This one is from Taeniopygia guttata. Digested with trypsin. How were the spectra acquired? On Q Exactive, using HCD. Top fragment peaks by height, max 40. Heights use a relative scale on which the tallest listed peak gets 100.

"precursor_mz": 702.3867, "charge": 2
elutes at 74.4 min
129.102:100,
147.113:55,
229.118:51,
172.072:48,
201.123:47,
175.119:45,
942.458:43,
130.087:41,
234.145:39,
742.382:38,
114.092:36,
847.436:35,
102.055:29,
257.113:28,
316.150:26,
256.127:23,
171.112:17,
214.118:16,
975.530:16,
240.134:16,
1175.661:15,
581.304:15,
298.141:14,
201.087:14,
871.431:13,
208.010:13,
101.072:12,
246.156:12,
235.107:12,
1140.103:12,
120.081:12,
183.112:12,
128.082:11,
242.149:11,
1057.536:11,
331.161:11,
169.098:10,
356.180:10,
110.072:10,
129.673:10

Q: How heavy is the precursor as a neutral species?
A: 1402.759 Da, where the mass equals 2 times (m/z − 1.00728).

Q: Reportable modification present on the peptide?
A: Negative.

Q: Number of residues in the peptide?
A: Peptide length = 12 residues.

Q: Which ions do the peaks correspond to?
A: imm. E (102.055); y1-H2O (129.102); y1-NH3 (130.087); y1 (147.113); a2 (201.123); b2 (229.118); y2 (234.145); b3-H2O (298.141); b3 (316.150); y7 (847.436); y8 (975.530); b9 (1057.536); y10 (1175.661)

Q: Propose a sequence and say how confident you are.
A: VESLKEELELSK (secure, 99%)

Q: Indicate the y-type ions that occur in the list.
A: y1, y2, y7, y8 and y10.